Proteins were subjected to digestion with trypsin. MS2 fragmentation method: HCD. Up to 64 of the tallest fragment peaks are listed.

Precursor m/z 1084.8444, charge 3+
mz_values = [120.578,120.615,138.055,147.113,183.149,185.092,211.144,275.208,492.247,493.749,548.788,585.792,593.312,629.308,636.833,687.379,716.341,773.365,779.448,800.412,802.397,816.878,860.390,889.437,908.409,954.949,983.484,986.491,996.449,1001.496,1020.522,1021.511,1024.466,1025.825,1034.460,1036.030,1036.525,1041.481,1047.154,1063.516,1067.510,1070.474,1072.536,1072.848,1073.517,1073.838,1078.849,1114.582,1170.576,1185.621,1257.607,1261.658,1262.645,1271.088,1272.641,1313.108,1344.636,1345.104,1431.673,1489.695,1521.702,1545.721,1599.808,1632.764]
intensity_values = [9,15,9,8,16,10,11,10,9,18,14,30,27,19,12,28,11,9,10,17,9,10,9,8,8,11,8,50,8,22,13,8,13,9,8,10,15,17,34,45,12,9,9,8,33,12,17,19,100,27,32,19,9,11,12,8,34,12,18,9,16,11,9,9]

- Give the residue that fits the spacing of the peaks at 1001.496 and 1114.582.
  Gap 113.086: leucine or isoleucine (L/I), residue mass 113.084.

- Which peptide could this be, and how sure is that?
  LPGPSLM[Oxidation]STTLASSSSSSNSSSPSPSDTSSHKK (99%)

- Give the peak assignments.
  y11 = 1170.58, y9 = 986.49, precursor-CH4SO+++ = 1063.52, y32+++ = 1047.15, y13 = 1344.64, y10 = 1073.52, y12 = 1257.61, y11++ = 585.79, y6 = 687.38, b12 = 1185.62, b10 = 1001.50, y12++ = 629.31, b11 = 1114.58, y9++ = 493.75, y14 = 1431.67, precursor-H2O+++ = 1078.85, y31++ = 1521.70, a2 = 183.15, b13 = 1272.64, y26++ = 1271.09, y15 = 1545.72, y14++ = 716.34, b2 = 211.14, y2 = 275.21, internal PS = 185.09, y16++ = 816.88, y16 = 1632.76, y31-CH4SO++ = 1489.70, y17++ = 860.39, y15++ = 773.37, y7 = 802.40, b10-H2O = 983.48, y21++ = 1034.46, y1 = 147.11, y8 = 889.44